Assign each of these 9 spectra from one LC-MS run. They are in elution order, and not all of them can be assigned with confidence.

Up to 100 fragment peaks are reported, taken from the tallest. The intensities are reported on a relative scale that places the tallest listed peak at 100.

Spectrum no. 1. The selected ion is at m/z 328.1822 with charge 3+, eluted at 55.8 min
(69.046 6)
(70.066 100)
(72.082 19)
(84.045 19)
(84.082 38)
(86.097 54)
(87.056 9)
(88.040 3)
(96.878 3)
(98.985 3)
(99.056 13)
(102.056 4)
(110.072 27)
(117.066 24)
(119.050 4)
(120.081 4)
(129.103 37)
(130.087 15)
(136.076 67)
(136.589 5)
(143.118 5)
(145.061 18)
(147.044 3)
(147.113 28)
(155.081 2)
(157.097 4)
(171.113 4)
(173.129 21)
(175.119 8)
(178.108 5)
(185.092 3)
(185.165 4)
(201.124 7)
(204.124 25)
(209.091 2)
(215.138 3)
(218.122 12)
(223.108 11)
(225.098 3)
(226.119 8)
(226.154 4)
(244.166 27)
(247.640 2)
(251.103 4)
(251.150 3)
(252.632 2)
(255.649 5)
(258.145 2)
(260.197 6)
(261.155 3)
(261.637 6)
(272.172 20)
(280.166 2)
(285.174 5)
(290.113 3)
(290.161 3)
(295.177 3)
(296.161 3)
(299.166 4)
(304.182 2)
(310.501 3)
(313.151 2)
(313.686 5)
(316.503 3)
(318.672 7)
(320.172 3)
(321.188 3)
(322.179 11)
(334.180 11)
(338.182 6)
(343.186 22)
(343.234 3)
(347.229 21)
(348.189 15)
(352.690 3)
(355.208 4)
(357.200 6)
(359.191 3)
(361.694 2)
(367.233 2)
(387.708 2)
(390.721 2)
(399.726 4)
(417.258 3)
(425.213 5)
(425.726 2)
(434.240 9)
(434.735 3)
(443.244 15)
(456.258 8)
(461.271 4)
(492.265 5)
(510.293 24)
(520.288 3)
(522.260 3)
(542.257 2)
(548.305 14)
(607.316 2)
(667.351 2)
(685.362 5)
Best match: PSLHSLSNK - confident
Molecular formula: C42H71N13O14 | Calculated monoisotopic mass: 981.5243 Da | Protein match: RNA polymerase-associated protein RTF1 (RTF1, P53064) | Protein positions: 353-361 | Protein's organism: Saccharomyces cerevisiae
Assignments: 70.066 (imm P), 86.097 (imm L/I), 84.082 (imm K-NH3), 129.103 (y1-H2O), 147.113 (y1), 110.072 (imm H), 343.186 (y6²⁺), 443.244 (y8²⁺), 130.087 (y1-NH3), 348.189 (y3), 548.305 (y5), 218.122 (b4²⁺), 322.179 (prec-H2O³⁺), 334.180 (y6-H2O²⁺), 87.056 (imm N), 434.240 (y8-H2O²⁺), 261.637 (b5²⁺), 338.182 (internal SLH), 685.362 (y6), 425.213 (internal SLHS), 157.097 (a2), 399.726 (y7²⁺), 461.271 (y4), 320.172 (internal SLH-H2O), 261.155 (y2), 352.690 (b7-H2O²⁺), 185.092 (b2), 434.735 (y8-NH3²⁺), 667.351 (y6-H2O), 390.721 (y7-H2O²⁺), 280.166 (b3-H2O), 361.694 (b7²⁺), 252.632 (b5-H2O²⁺)

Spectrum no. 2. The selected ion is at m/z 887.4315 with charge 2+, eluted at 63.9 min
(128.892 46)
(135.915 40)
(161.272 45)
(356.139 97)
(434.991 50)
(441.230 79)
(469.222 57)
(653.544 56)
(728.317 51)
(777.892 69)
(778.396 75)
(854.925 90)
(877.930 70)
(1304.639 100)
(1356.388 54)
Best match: M[Oxidation]AHIVNTINTEEGAEK as its M+1 isotope - possible
Assignments: 1304.639 (y12), 356.139 (b3), 854.925 (prec-CH4SO²⁺), 441.230 (a4), 778.396 (y14²⁺ 13C), 877.930 (prec-H2O²⁺), 777.892 (y14²⁺), 469.222 (b4)

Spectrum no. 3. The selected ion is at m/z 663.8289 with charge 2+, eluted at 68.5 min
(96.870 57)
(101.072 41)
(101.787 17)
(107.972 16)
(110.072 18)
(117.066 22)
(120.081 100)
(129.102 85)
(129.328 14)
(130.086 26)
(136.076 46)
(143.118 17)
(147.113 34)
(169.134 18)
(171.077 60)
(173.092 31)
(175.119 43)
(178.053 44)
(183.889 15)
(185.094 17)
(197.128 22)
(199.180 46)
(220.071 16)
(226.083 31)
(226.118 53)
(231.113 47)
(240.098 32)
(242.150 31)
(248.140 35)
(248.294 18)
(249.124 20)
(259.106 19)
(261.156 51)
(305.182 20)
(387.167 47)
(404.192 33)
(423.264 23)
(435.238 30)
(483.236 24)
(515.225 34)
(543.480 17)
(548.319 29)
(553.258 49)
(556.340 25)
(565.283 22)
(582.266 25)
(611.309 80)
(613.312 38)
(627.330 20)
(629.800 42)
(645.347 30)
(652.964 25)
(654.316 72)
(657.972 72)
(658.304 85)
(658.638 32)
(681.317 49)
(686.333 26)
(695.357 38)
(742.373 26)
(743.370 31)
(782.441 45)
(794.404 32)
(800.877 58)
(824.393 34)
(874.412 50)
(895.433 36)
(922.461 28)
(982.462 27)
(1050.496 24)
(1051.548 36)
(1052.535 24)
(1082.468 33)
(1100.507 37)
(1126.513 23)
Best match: QFQQIQYENK as its M+1 isotope - confident
Molecular formula: C59H88N16O19 | Calculated monoisotopic mass: 1324.6412 Da | Protein match: Ribonucleases P/MRP protein subunit POP1 (POP1, P41812) | Protein positions: 585-594 | Protein's organism: Saccharomyces cerevisiae
Assignments: 120.081 (imm F), 129.102 (y1-H2O), 654.316 (prec-H2O²⁺), 261.156 (y2), 553.258 (y4), 681.317 (y5), 387.167 (b3-NH3), 136.076 (imm Y), 101.072 (a1), 248.140 (a2), 515.225 (b4-NH3), 147.113 (y1), 404.192 (b3), 794.404 (y6), 922.461 (y7), 130.086 (y1-NH3), 627.330 (b5-H2O), 259.106 (b2-NH3)

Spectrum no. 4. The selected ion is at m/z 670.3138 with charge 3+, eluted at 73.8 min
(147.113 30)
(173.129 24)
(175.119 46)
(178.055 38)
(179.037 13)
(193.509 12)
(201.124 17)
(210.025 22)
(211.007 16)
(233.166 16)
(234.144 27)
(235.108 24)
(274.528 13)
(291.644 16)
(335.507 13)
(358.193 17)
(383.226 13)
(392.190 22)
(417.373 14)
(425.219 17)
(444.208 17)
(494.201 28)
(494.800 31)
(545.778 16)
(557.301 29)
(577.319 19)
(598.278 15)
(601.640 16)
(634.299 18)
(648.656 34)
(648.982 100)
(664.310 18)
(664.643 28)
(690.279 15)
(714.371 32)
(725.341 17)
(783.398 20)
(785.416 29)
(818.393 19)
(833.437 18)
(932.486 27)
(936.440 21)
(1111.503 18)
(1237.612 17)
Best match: HM[Oxidation]QDKDFSAFAHETISK as its M+1 isotope - confident
Molecular formula: C87H130N24O29S | Calculated monoisotopic mass: 2006.9156 Da | Protein match: Nucleolar pre-ribosomal-associated protein 1 (URB1, P34241) | Protein positions: 1067-1083 | Protein's organism: Saccharomyces cerevisiae
Assignments: 714.371 (y6), 147.113 (y1), 785.416 (y7), 664.643 (prec-NH3³⁺ 13C), 494.201 (b8-H2O²⁺), 234.144 (y2), 932.486 (y8), 577.319 (y5), 664.310 (prec-NH3³⁺), 1237.612 (y11), 545.778 (y10²⁺)

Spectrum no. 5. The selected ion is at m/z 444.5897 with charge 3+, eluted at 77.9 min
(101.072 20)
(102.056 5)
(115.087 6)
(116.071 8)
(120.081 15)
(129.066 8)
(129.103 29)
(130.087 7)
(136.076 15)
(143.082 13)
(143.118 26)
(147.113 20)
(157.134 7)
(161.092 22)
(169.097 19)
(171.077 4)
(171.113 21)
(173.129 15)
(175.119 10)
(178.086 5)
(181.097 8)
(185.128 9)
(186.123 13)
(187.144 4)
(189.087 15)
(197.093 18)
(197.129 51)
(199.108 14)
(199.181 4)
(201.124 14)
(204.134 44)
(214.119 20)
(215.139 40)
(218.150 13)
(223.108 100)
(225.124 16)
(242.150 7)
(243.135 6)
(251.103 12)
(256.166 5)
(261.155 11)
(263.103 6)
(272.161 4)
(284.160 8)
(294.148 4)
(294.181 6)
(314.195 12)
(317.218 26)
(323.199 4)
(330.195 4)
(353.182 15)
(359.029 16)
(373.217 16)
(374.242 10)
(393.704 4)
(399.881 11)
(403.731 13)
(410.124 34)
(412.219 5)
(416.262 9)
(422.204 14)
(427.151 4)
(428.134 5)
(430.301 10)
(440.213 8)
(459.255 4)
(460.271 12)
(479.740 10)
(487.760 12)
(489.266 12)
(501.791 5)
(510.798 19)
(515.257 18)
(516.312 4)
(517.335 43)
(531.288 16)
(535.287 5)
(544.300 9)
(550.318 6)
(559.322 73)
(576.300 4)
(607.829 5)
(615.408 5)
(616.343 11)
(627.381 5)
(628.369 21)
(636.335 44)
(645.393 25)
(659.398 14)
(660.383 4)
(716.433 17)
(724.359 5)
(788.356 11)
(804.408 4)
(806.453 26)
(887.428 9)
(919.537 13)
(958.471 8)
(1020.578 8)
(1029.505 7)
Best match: VNPTLFKDQIR as its M+1 isotope - confident
Molecular formula: C60H99N17O17 | Calculated monoisotopic mass: 1329.7405 Da | Protein match: Sister chromatid cohesion protein PDS5 (PDS5, Q04264) | Protein positions: 678-688 | Protein's organism: Saccharomyces cerevisiae
Assignments: 559.322 (y9²⁺), 806.453 (y6), 214.119 (b2), 101.072 (imm Q), 510.798 (y8²⁺), 197.093 (b2-NH3), 373.217 (y9³⁺), 531.288 (y4), 120.081 (imm F), 919.537 (y7), 186.123 (a2), 403.731 (y6²⁺), 460.271 (y7²⁺), 616.343 (y10²⁺), 175.119 (y1), 416.262 (y3), 1020.578 (y8), 550.318 (y9-H2O²⁺), 501.791 (y8-H2O²⁺), 412.219 (b4), 607.829 (y10-NH3²⁺), 294.148 (b3-NH3), 330.195 (y5²⁺)

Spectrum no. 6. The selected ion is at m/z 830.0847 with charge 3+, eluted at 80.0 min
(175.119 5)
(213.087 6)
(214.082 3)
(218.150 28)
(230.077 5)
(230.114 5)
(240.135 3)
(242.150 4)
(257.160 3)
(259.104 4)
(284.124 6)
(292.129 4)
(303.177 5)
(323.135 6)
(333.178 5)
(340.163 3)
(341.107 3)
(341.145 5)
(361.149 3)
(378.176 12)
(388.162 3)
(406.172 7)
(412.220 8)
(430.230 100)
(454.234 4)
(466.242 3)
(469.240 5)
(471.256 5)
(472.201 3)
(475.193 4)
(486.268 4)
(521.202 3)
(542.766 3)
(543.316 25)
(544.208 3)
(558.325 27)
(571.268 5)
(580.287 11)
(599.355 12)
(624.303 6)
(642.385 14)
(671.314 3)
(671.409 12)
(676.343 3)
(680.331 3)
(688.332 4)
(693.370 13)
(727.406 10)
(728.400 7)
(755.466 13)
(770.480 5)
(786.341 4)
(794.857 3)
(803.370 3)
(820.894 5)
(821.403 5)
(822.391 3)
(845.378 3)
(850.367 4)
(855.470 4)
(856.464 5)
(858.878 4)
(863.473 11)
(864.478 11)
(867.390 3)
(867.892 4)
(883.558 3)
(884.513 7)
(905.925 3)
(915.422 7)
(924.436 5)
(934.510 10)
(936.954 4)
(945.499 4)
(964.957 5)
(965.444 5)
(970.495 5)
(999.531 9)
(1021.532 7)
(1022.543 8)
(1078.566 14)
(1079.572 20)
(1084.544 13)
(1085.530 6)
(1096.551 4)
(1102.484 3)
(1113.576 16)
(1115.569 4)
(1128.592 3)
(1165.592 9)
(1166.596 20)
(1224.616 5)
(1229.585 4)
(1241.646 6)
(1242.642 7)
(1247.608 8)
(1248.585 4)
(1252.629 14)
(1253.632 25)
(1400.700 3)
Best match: KQTQLQQN[Deamidated]NYQNDELVIPDAK - likely or KQTQLQQ[Deamidated]NNYQNDELVIPDAK - unlikely or KQTQLQ[Deamidated]QNNYQNDELVIPDAK - unlikely
Protein match: Enhancer of mRNA-decapping protein 3 (EDC3, P39998) | Protein positions: 141-161 | Protein's organism: Saccharomyces cerevisiae
Assignments (best match): 430.230 (y4), 218.150 (y2), 543.316 (y5), 1113.576 (y10), 642.385 (y6), 755.466 (y7), 1084.544 (b9), 599.355 (b5), 727.406 (b6), 999.531 (y9), 1247.608 (b10), 412.220 (y4-H2O), 406.172 (internal NYQ), 1242.642 (y11 13C), 884.513 (y8), 915.422 (b15-NH3²⁺), 624.303 (b10²⁺), 284.124 (internal PDA), 1241.646 (y11), 213.087 (internal PD), 230.077 (internal N[Deamidated]N), 230.114 (internal QT), 333.178 (y3), 469.240 (b4-NH3), 970.495 (b8), 471.256 (internal QTQL), 1224.616 (y11-NH3), 964.957 (b16-NH3²⁺), 858.878 (b14-NH3²⁺), 855.470 (b7), 242.150 (internal QL), 1096.551 (y10-NH3), 292.129 (internal YQ), 867.892 (b14²⁺ 13C), 486.268 (b4), 688.332 (b11²⁺), 1229.585 (b10-H2O), 542.766 (b9²⁺), 257.160 (b2), 867.390 (b14²⁺), 240.135 (b2-NH3), 472.201 (internal NDEL), 521.202 (internal QN[Deamidated]NY)

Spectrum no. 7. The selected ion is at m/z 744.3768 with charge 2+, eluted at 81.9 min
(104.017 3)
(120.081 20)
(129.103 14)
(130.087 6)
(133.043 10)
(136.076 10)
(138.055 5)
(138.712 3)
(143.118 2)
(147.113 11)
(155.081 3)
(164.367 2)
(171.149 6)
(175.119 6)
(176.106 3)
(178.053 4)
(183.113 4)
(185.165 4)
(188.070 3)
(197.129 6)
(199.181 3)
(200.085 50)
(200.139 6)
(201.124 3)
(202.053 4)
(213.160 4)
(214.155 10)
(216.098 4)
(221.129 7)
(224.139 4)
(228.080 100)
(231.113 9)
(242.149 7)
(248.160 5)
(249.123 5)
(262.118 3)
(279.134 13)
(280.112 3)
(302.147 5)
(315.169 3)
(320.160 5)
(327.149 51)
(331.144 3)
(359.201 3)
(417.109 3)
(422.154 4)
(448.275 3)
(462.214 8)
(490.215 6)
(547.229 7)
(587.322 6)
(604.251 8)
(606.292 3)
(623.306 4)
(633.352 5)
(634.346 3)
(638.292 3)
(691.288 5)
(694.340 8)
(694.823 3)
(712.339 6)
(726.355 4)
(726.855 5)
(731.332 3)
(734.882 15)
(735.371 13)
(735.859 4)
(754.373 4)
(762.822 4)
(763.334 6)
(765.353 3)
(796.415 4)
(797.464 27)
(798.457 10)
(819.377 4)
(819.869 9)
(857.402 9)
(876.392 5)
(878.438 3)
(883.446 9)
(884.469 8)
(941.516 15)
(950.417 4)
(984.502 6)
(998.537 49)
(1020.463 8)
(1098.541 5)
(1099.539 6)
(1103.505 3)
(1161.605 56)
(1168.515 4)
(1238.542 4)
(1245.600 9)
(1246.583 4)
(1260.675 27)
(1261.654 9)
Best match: QLFNTSYGQSITK as its M+1 isotope - likely or QLFN[Deamidated]TSYGQSITK - unlikely
Protein match: Transcriptional regulatory protein RCO1 (RCO1, Q04779) | Protein positions: 385-397 | Protein's organism: Saccharomyces cerevisiae
Assignments (best match): 120.081 (imm F), 734.882 (prec-H2O²⁺), 129.103 (y1-H2O), 735.371 (prec-NH3²⁺), 147.113 (y1), 136.076 (imm Y), 214.155 (a2), 883.446 (y8), 1245.600 (y11), 242.149 (b2), 130.087 (y1-NH3), 984.502 (y9), 1099.539 (y10 13C), 248.160 (y2), 633.352 (y6), 1098.541 (y10), 224.139 (b2-H2O), 796.415 (y7), 623.306 (y11²⁺), 448.275 (y4)

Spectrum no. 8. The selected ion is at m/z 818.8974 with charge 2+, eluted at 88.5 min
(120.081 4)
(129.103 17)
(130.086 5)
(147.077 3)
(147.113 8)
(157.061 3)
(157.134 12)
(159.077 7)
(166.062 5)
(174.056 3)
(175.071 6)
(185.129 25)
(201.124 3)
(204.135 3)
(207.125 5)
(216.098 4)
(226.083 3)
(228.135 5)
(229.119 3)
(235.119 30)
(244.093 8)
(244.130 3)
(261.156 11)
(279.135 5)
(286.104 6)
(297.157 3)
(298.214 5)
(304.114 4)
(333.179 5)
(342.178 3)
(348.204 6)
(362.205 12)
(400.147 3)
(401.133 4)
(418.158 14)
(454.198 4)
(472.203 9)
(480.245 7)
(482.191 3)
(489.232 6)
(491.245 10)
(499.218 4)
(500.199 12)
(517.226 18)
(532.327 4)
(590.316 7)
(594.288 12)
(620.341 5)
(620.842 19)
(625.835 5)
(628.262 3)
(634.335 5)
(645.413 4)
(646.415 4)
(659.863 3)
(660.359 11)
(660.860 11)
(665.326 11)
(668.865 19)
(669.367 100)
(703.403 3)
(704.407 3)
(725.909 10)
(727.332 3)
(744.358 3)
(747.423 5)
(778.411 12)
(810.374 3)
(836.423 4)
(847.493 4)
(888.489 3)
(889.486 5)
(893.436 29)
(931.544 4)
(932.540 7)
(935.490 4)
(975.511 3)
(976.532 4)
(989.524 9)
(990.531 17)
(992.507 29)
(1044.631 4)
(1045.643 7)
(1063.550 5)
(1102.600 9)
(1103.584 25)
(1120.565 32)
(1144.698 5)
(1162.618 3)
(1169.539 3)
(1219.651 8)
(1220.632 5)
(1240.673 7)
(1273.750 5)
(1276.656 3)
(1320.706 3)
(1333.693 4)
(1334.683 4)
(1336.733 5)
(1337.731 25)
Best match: SSENVQVDLANFE[Carbamidomethyl]K - likely
Assignments: 1120.565 (y9), 893.436 (y7), 992.507 (y8), 517.226 (b5), 129.103 (y1-H2O), 418.158 (b4), 500.199 (b5-NH3), 594.288 (y4), 778.411 (y6), 665.326 (y5), 147.113 (y1), 480.245 (y3), 286.104 (b3-H2O), 489.232 (a5), 175.071 (b2), 130.086 (y1-NH3), 333.179 (y2), 120.081 (imm F), 304.114 (b3), 401.133 (b4-NH3), 499.218 (b5-H2O), 628.262 (b6-NH3), 400.147 (b4-H2O), 147.077 (a2), 727.332 (b7-NH3), 342.178 (internal NVQ), 157.061 (b2-H2O), 810.374 (prec-NH3²⁺), 744.358 (b7)

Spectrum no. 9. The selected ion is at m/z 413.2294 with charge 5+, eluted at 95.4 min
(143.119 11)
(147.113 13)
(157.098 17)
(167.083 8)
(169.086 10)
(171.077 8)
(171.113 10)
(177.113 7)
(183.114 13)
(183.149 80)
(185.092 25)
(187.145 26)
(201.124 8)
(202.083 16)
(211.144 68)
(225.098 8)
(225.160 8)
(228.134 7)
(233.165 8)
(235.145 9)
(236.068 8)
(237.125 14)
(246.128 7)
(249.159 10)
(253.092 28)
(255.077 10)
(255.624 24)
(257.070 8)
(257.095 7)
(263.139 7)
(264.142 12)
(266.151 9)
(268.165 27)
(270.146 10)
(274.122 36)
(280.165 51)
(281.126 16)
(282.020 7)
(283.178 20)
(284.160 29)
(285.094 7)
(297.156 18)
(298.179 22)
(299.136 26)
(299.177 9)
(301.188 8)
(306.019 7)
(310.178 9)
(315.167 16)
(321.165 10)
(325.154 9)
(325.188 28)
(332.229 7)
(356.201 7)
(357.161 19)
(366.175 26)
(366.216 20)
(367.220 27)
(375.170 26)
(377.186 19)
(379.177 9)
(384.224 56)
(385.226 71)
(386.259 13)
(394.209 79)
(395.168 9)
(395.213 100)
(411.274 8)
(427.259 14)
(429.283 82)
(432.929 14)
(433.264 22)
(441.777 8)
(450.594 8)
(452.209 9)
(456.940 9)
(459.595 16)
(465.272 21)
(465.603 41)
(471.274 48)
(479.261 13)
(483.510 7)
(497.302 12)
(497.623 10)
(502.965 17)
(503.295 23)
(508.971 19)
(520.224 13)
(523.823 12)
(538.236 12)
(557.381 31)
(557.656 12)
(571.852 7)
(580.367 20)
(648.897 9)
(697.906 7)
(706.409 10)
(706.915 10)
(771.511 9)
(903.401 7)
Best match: IC[Carbamidomethyl]TYIDHLFQTIKPK[Carbamidomethyl]K - probable
Molecular formula: C95H152N24O25S | Calculated monoisotopic mass: 2061.1081 Da | Protein match: 5'-3' exoribonuclease 1 (XRN1, P22147) | Protein positions: 64-79 | Protein's organism: Saccharomyces cerevisiae
Assignments: 429.283 (y3), 471.274 (y11³⁺), 274.122 (b2), 557.381 (y4), 375.170 (b3), 433.264 (y10³⁺ 13C), 580.367 (y9²⁺), 357.161 (b3-H2O), 377.186 (internal FQT), 508.971 (y12³⁺), 432.929 (y10³⁺), 147.113 (y1), 479.261 (internal IDHL), 386.259 (y6²⁺), 520.224 (b4-H2O), 523.823 (y8²⁺), 538.236 (b4), 706.915 (y11²⁺ 13C), 706.409 (y11²⁺), 771.511 (y6), 452.209 (b7²⁺), 648.897 (y10²⁺), 441.777 (y7-NH3²⁺), 411.274 (y3-H2O), 697.906 (y11-NH3²⁺), 332.229 (y2), 903.401 (b7), 246.128 (a2), 571.852 (y9-NH3²⁺)

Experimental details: Sample source (organism): Saccharomyces cerevisiae. The sample: treatment: anti-FLAG pull-down (bait Xrn1-FLAG); extract: SDS-PAGE in-gel tryptic digest. Digestion was done with trypsin. Spectra from Q Exactive, fragmentation method HCD.